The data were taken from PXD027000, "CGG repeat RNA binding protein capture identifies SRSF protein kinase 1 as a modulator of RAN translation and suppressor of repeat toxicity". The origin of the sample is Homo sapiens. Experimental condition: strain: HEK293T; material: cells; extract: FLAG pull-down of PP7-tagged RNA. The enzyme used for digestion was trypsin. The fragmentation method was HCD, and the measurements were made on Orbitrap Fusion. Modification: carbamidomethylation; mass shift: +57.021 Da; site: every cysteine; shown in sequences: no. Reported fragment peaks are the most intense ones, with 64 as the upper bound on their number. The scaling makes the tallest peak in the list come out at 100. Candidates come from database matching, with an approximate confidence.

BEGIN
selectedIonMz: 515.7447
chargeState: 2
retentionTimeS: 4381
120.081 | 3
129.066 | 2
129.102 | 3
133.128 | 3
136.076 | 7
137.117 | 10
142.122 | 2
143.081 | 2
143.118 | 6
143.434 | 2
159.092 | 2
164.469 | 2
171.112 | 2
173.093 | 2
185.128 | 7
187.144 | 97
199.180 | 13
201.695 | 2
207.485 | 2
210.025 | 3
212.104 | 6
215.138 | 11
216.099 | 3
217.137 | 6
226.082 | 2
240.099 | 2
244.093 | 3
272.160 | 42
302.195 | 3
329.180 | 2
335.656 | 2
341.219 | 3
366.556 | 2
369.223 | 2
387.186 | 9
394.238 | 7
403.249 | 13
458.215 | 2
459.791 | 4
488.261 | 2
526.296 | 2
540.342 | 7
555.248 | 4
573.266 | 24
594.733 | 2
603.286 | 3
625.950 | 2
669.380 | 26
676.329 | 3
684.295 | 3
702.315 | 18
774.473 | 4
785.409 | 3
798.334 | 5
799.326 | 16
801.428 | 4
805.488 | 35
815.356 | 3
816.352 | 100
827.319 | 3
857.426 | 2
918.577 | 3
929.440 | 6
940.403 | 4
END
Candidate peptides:
- TLNEWDSR[Label:13C(6)15N(4)] (confident, 99%)
PTMs: a heavy SILAC label on R8
Molecular formula: C37[13C]6H65N9[15N]4O16
Theoretical neutral mass: 1029.4755 Da
Precursor error: -0.6 ppm
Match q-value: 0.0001
Measured neutral mass: 1029.475 Da
Order not shown by the fragments: none
Peak identities:
- y1, 185.13
- y2, 272.16
- y3, 387.19
- y4, 573.27
- y5, 702.32
- y6, 816.35
- y7, 929.44
- b2, 215.14
- b3, 329.18
- y4-H2O, 555.25
- y5-H2O, 684.30
- y6-H2O, 798.33
- y6-NH3, 799.33
- a2, 187.14
- internal-NE-CO, 216.10
- internal-NE-H2O, 226.08
- internal-NE, 244.09
- immonium W, 159.09